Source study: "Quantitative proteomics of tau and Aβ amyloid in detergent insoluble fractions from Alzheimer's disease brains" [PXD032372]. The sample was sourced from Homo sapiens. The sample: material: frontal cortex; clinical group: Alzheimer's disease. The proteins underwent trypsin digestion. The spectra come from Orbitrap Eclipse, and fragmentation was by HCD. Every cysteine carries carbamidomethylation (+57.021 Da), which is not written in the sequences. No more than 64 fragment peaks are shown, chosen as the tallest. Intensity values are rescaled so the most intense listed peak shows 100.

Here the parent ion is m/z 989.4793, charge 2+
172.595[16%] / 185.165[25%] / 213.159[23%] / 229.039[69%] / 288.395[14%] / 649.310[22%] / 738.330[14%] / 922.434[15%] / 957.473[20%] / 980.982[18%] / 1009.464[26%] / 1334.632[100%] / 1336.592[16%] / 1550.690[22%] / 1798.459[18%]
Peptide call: VISQSEPDLSCITANTDK [good, 90%]
Molecular formula: C81H136N22O33S
Theoretical neutral mass: 1976.9361 Da
Error: +4.0 ppm
Explained intensity: 56%
Cleavages seen: 6 of 17
Organism: Homo sapiens
Observed mass: 1976.944 Da
Order not fixed by the main ion series: V1-I2, S3-Q4, S5-E6, P7-L9, C11-I12, T13-K18
Fragment annotation:
172.595[16%] [unassigned] / 185.165[25%] [a2] / 213.159[23%] [b2] / 229.039[69%] [unassigned] / 288.395[14%] [unassigned] / 649.310[22%] [y6] / 738.330[14%] [unassigned] / 922.434[15%] [y8] / 957.473[20%] [unassigned] / 980.982[18%] [unassigned] / 1009.464[26%] [y9] / 1334.632[100%] [y12] / 1336.592[16%] [unassigned] / 1550.690[22%] [y14] / 1798.459[18%] [unassigned]